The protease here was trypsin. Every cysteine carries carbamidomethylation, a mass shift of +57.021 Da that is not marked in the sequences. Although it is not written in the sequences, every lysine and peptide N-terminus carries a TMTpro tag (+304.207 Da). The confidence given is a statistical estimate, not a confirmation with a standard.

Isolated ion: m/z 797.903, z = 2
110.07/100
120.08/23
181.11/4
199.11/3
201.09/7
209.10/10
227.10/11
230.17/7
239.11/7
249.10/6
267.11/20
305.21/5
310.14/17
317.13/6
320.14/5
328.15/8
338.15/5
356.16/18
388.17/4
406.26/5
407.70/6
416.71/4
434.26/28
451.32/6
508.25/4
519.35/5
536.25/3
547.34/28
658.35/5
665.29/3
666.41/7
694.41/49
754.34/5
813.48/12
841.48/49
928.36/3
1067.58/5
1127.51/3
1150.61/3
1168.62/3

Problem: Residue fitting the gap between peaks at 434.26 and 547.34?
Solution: The interval measures 113.08 and matches leucine or isoleucine (L/I), residue mass 113.08.

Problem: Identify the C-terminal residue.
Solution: The residue is alanine (A).

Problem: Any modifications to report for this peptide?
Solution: No, none to report.

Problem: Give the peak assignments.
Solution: 356.16 [y3], 754.34 [y7], 434.26 [b1], 547.34 [b2], 694.41 [b3], 841.48 [b4], 1067.58 [b6], 1168.62 [b7], 201.09 [y2-H2O], 338.15 [y3-H2O], 1150.61 [b7-H2O], 406.26 [a1], 519.35 [a2], 666.41 [a3], 813.48 [a4], 181.11 [AH-CO internal], 199.11 [PE-CO internal], 209.10 [AH internal], 227.10 [PE internal], 239.11 [HE-CO internal], 249.10 [HE-H2O internal], 267.11 [HE internal], 310.14 [PET-H2O internal], 328.15 [PET internal], 536.25 [PETAH internal], 665.29 [PETAHE internal], 110.07 [immonium H], 120.08 [immonium F], 305.21 [intact tag]

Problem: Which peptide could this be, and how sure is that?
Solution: EIFFPETAHEA (90%)